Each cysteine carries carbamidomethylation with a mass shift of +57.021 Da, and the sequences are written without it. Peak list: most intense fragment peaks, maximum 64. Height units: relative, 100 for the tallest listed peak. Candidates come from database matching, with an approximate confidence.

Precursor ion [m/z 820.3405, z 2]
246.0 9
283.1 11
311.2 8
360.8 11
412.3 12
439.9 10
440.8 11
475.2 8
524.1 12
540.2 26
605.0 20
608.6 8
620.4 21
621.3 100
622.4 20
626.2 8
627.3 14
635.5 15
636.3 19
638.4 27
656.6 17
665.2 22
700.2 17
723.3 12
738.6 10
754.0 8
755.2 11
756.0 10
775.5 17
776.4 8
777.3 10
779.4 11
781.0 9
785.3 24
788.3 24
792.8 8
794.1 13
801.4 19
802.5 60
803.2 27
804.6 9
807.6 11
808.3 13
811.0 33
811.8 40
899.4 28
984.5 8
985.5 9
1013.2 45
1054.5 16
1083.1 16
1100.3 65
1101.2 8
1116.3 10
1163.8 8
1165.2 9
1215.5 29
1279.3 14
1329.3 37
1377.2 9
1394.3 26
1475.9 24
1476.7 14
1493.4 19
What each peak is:
| m/z | ion |
|---|---|
| 246.0 | y2 |
| 475.2 | y4 |
| 638.4 | y5 |
| 785.3 | y6 |
| 899.4 | y7 |
| 1013.2 | y8 |
| 1100.3 | y9 |
| 1215.5 | y10 |
| 1329.3 | y11 |
| 665.2 | y11²⁺ |
| 311.2 | b2 |
| 540.2 | b4 |
| 627.3 | b5 |
| 1165.2 | b9 |
| 1279.3 | b10 |
| 1394.3 | b11 |
| 1493.4 | b12 |
| 621.3 | y5-NH3 |
| 723.3 | b6-H2O |
| 984.5 | b8-H2O |
| 283.1 | a2 |
| 811.0 | precursor-H2O²⁺ |
| 622.4 | y5-NH3 13C |
| 1101.2 | y9 13C |
Candidate sequences: {"YFNDSNNM[Oxidation]YNDVK": "near certain, 99%"}
PTMs: oxidation on M8
Formula: C70H98N18O26S
Calculated monoisotopic mass: 1638.6620 Da
Mass error: +2.7 ppm
Share of listed intensity explained: 50%

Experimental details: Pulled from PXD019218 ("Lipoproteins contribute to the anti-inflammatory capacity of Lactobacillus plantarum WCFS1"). Species sampled: Lactiplantibacillus plantarum WCFS1. Sample conditions: strain: WCFS1; material: culture supernatant proteins; medium: chemically defined medium; extract: TCA precipitation, SDS-PAGE gel slices; genotype: lgt deletion mutant; fraction: gel slice 5. The sample was digested using trypsin. The spectra come from LTQ Orbitrap, and fragmentation was by CID. The fragment scans are low resolution (about ±0.5 m/z).